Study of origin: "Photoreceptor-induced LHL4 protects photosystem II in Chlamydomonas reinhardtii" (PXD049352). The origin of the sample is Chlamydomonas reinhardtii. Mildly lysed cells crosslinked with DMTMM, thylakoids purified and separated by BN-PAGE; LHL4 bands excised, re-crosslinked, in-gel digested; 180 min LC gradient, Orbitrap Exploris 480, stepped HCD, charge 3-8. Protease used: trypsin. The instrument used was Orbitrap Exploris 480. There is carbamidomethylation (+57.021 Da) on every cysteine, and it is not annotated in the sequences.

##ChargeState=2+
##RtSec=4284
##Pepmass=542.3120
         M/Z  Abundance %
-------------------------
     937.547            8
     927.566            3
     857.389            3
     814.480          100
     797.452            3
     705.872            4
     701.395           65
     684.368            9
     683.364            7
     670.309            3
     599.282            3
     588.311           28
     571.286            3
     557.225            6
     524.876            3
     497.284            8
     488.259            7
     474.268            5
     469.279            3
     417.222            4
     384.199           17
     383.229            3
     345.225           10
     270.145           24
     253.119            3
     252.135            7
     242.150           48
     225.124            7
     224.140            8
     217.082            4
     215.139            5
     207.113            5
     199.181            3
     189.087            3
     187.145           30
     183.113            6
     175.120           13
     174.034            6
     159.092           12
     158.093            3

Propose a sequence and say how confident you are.
  (+42.01)-NILLNEGIR - 85%
  another sequence or form - 15%

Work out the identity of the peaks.
- 158.093: y1-NH3
- 175.120: y1
- 242.150: a2
- 252.135: b2-H2O
- 253.119: b2-NH3
- 270.145: b2
- 345.225: y3
- 383.229: b3
- 474.268: y4
- 571.286: y5-NH3
- 588.311: y5
- 684.368: y6-NH3
- 701.395: y6
- 797.452: y7-NH3
- 814.480: y7
- 927.566: y8

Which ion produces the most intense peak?
The ion observed at m/z 814.480 is y7. It represents the last 7 residues (LLNEGIR), charge 1+.

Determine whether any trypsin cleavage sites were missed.
No missed sites.

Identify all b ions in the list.
b2 and b3.